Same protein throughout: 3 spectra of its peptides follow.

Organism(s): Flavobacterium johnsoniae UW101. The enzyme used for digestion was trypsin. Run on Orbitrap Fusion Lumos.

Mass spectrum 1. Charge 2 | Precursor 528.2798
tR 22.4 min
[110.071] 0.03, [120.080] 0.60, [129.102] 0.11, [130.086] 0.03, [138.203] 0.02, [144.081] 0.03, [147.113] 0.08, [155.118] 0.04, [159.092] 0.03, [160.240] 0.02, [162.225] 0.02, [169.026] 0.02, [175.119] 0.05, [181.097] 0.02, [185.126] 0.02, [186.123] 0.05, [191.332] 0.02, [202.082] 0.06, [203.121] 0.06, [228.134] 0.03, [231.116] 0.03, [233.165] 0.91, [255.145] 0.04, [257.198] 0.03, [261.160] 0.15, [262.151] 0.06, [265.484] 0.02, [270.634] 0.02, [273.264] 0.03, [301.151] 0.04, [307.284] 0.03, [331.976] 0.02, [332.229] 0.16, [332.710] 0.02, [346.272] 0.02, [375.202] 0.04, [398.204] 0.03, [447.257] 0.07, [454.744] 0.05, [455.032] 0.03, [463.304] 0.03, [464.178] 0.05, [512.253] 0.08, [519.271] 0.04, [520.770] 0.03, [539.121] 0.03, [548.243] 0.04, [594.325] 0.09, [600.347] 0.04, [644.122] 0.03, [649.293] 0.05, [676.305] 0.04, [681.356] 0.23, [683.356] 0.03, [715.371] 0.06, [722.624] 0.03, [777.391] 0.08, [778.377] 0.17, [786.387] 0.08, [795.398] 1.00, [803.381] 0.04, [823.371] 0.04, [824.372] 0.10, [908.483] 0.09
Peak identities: 120.080: immonium F | 129.102: y1-H2O | 130.086: y1-NH3 | 147.113: y1 | 186.123: int(GK) | 202.082: int(NS) | 228.134: int(IN) | 233.165: a2 | 257.198: y2-H2O | 261.160: b2 | 301.151: int(DGK) | 332.229: y3 | 375.202: b3 | 398.204: y7(2+) | 447.257: y4 | 454.744: y8(2+) | 464.178: int(NSFD) | 519.271: prec-H2O(2+) | 594.325: y5 | 681.356: y6 | 777.391: y7-H2O | 778.377: y7-NH3 | 795.398: y7 | 908.483: y8
Peptide: FINSFDGKK
P(correct): 0.99

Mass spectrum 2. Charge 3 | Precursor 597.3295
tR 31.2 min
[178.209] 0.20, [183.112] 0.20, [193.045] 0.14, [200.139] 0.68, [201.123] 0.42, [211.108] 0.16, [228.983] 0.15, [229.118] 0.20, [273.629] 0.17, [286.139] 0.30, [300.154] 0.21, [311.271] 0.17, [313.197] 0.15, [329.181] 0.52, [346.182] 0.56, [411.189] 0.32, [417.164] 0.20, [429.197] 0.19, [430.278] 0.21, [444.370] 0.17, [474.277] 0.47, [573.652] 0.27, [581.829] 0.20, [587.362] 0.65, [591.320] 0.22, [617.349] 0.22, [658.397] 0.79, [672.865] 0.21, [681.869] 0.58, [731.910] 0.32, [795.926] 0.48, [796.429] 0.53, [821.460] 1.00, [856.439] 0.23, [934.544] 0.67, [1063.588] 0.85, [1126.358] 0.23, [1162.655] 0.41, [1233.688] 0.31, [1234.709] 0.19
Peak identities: 183.112: b2-NH3 | 200.139: b2 | 201.123: int(EV-CO) | 211.108: int(EV-H2O) | 229.118: int(EV) | 300.154: int(VEA) | 329.181: b3 | 346.182: y3 | 429.197: int(EVEA) | 474.277: y4 | 573.652: y15(3+) | 581.829: y10(2+) | 587.362: y5 | 617.349: y11(2+) | 658.397: y6 | 672.865: y12-H2O(2+) | 681.869: y12(2+) | 795.926: y14(2+) | 796.429: y14(2+) iso1 | 821.460: y7 | 856.439: b8 | 934.544: y8 | 1063.588: y9 | 1162.655: y10 | 1233.688: y11
Peptide: AKEVEAVELYALKGNR
P(correct): 0.99

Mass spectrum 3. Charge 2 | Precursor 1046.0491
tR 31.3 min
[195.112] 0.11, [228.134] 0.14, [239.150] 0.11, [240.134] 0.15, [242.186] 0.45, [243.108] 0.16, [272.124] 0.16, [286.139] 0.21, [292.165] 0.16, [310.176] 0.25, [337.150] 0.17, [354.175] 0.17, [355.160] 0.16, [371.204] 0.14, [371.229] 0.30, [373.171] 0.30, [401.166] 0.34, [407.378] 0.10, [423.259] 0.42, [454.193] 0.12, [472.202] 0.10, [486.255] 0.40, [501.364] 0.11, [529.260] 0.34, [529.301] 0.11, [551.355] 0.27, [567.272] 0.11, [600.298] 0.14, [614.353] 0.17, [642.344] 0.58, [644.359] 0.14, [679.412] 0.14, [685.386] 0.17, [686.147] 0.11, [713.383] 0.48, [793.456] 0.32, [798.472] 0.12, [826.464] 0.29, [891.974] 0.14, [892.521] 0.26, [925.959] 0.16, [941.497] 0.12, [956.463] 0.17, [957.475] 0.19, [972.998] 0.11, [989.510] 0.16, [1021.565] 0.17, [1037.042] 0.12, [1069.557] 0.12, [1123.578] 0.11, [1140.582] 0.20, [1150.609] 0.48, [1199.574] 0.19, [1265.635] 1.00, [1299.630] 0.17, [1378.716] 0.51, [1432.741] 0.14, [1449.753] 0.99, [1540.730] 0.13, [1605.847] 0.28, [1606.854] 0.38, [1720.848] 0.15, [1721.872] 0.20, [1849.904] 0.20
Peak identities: 228.134: int(GVA) | 242.186: b2 | 243.108: int(NQ) | 272.124: int(DGV) | 292.165: y2-H2O | 310.176: y2 | 355.160: int(KED-H2O) | 371.204: int(NQK) | 371.229: b3 | 373.171: int(KED) | 401.166: int(EDGV) | 423.259: y3 | 472.202: int(EEVN) | 486.255: b4 | 551.355: y4 | 600.298: b11(2+) | 614.353: a6 | 642.344: b6 | 679.412: y5 | 685.386: a7 | 713.383: b7 | 793.456: y6 | 798.472: a8 | 826.464: b8 | 892.521: y7 | 941.497: b9 | 972.998: b17(2+) | 989.510: y17(2+) | 1021.565: y8 | 1037.042: prec-H2O(2+) | 1150.609: y9 | 1199.574: b11 | 1265.635: y10 | 1378.716: y11 | 1432.741: y12-NH3 | 1449.753: y12 | 1605.847: y14 | 1606.854: y14 iso1 | 1849.904: y16
Peptide: IKEDGVAIDEEVNQKLYK
P(correct): 0.99

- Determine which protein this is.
  Multifunctional fusion protein (secDF, A5FHP4).

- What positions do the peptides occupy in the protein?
  AKEVEAVELYALKGNR (356-371), IKEDGVAIDEEVNQKLYK (755-772), FINSFDGKK (786-794).

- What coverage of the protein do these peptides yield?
  The sequence coverage is 43 of 991 residues, equal to 4%.